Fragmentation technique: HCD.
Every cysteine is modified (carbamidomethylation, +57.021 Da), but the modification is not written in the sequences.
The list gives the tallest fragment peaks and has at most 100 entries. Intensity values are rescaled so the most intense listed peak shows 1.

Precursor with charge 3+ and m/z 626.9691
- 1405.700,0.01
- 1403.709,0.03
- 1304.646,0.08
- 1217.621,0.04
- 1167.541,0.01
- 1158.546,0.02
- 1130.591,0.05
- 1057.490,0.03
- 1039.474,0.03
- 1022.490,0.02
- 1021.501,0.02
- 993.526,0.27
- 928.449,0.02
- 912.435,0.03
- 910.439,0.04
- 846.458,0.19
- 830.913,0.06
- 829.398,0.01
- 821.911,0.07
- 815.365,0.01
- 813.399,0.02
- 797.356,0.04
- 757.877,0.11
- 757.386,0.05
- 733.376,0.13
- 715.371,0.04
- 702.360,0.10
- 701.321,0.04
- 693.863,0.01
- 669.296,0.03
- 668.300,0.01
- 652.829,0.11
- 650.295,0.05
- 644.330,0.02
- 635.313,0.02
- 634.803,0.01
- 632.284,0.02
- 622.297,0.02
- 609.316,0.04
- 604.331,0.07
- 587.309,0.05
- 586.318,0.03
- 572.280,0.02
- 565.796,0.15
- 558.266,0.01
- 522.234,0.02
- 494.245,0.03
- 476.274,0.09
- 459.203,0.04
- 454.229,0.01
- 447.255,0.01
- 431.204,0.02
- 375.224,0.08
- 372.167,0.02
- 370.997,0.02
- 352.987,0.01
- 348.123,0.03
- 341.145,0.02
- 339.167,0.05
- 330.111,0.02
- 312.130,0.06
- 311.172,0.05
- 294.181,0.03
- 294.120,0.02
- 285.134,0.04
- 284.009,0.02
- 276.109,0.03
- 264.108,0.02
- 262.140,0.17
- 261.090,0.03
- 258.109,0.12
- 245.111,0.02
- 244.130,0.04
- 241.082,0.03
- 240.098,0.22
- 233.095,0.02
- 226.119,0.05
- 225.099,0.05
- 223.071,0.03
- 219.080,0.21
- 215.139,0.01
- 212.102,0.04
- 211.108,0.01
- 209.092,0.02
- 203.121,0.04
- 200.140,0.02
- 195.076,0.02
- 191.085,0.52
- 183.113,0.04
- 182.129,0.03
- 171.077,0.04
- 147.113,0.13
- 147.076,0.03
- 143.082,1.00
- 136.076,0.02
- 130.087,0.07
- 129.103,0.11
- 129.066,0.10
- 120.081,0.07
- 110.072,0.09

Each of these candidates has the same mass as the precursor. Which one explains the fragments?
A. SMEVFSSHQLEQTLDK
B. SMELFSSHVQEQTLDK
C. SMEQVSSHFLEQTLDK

Option C. Tally of matched b and y ions: 10 for A, 9 for B and 19 for C.

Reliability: 0.99
Peak labels: {"191.09": "a2", "993.53": "y8", "240.10": "internal EQ-H2O", "219.08": "b2", "846.46": "y7", "262.14": "y2", "565.80": "y9++", "733.38": "y6", "147.11": "y1", "258.11": "internal EQ", "757.88": "y13-NH3++", "129.10": "y1-H2O", "652.83": "y11++", "702.36": "y12++", "110.07": "H immonium", "476.27": "y4", "1304.65": "y11", "375.22": "y3", "821.91": "y14-H2O++", "130.09": "y1-NH3", "120.08": "F immonium", "604.33": "y5", "830.91": "y14++", "312.13": "internal SSH", "1130.59": "y9", "225.10": "internal SH", "587.31": "y5-NH3", "757.39": "y13-H2O++", "609.32": "y10++", "285.13": "internal HF", "1217.62": "y10", "459.20": "internal SSHF", "244.13": "y2-H2O", "261.09": "internal ME", "348.12": "b3", "1403.71": "y12", "586.32": "y5-H2O", "372.17": "internal SHF", "294.12": "internal SSH-H2O", "233.10": "internal ME-CO", "330.11": "b3-H2O", "245.11": "y2-NH3", "215.14": "internal TL"}